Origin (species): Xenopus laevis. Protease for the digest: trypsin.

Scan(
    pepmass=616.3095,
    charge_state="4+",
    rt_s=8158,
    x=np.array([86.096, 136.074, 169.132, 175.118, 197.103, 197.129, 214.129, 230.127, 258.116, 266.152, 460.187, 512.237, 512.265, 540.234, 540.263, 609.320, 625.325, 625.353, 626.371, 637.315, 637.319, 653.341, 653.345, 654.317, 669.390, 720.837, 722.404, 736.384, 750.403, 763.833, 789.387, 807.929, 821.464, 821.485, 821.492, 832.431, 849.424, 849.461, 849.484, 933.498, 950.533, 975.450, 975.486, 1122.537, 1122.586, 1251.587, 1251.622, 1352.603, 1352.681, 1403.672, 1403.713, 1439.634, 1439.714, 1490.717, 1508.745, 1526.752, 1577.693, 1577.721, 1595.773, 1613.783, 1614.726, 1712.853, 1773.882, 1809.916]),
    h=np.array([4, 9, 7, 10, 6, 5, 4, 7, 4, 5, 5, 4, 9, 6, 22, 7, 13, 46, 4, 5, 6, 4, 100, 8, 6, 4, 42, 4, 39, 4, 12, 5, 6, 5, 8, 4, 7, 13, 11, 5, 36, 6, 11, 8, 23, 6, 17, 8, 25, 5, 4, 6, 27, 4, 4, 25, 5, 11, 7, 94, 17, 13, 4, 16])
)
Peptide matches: {"GRYYLPVSSSTEGDTYQNLRR": 0.99}
Mods: none | Elemental formula: C106H164N32O36 | Monoisotopic mass: 2461.1986 Da | Cleavages seen: 13 of 20 | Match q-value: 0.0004 | Neutral mass: 2461.209 Da
Identified fragments: {"86.096": "Imm-L/I", "136.074": "Imm-Y", "169.132": "PV-CO internal", "175.118": "y1", "197.103": "b2-NH3", "197.129": "PV internal", "214.129": "b2", "512.265": "b9²⁺", "540.263": "b4", "625.353": "a5", "653.341": "b5", "669.390": "y5-NH3", "722.404": "a6", "750.403": "b6", "821.485": "a7", "832.431": "b7-NH3", "849.461": "b7", "933.498": "y7-NH3", "950.533": "y7", "1122.586": "y9", "1251.622": "y10", "1352.681": "y11", "1439.714": "y12", "1508.745": "y13-H2O", "1526.752": "y13", "1595.773": "b15-H2O", "1613.783": "b15", "1712.853": "y15", "1809.916": "y16"}